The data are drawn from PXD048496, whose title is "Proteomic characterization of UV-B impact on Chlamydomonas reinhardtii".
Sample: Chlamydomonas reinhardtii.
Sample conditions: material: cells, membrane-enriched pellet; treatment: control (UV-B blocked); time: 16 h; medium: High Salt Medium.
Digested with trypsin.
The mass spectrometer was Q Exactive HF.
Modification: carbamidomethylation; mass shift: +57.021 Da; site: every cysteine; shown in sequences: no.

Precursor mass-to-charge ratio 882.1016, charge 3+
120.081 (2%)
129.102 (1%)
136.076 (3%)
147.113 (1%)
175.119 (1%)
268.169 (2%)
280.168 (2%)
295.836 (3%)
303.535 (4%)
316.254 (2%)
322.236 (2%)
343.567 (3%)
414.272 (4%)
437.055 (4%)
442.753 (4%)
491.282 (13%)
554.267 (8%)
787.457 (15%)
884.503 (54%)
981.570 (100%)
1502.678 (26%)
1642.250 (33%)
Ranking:
- TSFSCNCKPSIFAYPPPLTTEVK	60%
Measured neutral mass: 2643.283 Da
Annotated peaks: 120.081 Imm-F; 129.102 y1-H2O; 136.076 Imm-Y; 147.113 y1; 442.753 y8++; 491.282 y9++; 787.457 y7; 884.503 y8; 981.570 y9